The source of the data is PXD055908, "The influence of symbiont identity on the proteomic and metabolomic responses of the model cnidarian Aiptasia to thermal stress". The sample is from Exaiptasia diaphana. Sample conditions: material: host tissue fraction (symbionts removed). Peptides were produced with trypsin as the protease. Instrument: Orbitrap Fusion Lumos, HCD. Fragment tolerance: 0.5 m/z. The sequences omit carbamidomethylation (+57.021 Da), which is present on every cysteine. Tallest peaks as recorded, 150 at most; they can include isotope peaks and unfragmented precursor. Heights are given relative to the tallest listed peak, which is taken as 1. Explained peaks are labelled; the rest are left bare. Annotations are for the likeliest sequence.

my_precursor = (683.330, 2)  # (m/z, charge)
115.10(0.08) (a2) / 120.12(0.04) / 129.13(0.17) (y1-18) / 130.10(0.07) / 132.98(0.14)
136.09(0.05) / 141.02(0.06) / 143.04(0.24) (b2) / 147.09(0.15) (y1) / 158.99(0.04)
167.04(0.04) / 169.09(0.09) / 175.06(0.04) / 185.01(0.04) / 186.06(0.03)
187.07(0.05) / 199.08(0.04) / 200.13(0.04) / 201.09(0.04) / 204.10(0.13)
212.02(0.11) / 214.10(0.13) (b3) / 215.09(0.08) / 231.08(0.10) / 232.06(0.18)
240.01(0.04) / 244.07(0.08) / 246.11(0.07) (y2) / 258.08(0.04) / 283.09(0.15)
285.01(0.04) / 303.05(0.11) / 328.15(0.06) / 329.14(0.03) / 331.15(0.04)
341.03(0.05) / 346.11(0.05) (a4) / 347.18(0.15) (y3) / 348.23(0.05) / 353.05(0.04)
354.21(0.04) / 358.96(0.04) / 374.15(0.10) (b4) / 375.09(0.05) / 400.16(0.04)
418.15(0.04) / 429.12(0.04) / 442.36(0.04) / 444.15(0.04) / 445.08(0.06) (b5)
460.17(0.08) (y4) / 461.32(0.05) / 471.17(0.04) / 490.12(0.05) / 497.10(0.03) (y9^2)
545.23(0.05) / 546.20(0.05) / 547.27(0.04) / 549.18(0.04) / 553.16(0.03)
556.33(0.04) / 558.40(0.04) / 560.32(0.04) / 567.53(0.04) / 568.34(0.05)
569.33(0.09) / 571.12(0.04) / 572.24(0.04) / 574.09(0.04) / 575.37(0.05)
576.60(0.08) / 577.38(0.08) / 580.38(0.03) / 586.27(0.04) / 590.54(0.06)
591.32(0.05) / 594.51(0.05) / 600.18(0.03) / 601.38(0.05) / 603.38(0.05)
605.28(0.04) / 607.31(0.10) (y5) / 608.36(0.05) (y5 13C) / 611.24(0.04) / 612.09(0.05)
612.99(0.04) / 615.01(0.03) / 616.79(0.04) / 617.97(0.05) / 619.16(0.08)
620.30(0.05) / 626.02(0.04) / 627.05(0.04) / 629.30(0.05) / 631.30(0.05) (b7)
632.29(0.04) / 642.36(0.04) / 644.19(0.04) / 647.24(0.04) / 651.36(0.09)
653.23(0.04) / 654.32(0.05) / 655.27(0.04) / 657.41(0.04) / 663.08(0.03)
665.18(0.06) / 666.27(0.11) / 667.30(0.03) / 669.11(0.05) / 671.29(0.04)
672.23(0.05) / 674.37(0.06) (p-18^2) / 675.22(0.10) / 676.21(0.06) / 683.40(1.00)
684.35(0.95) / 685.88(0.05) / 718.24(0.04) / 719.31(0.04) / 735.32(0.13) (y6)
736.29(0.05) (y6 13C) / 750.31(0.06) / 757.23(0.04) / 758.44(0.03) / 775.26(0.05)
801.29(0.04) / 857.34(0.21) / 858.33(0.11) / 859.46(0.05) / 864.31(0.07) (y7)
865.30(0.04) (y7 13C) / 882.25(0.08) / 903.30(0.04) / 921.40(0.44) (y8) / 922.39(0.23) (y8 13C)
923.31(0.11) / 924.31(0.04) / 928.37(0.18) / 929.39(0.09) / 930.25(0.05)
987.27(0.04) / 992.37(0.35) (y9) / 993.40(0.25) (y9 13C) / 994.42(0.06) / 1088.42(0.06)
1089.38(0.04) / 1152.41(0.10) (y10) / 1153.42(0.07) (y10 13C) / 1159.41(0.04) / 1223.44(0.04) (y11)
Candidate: AAACAGEQM[+15.9949]ITVK
How sure: 0.99
Mods: oxidation on M9
Calculated mass: 1364.6428 Da
Matched intensity: 27%
Cleavages seen: 11 of 12
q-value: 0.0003
Source protein: Uncharacterized protein (A0A913YQH4)
Location: 1039-1051
Neutral mass: 1364.645 Da